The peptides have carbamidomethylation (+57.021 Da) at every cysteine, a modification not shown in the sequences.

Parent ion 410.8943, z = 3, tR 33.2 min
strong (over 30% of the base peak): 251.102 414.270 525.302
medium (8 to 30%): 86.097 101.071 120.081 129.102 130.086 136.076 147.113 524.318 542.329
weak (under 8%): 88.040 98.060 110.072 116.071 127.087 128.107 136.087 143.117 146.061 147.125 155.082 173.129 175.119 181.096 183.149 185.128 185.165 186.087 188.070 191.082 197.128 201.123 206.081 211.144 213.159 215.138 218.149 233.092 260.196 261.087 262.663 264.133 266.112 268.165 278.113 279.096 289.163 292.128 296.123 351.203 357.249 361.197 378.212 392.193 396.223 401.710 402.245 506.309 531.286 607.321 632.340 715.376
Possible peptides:
#1 KEVELTEINR 90%
Calculated mass: 1229.6616 Da; Explained intensity: 8%; Taxon: Mus musculus; Measured neutral mass: 1229.661 Da
Assigned peaks: 86.097 imm. L/I, 175.119 y1, 531.286 y4, 402.245 y3, 632.340 y5, 289.163 y2

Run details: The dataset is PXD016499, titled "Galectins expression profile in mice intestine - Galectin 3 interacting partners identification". The sample was taken from Mus musculus. Sample conditions: strain: C57BL/6; material: jejunum enterocytes. The protein sample was treated with trypsin for digestion. Ions fragmented via HCD.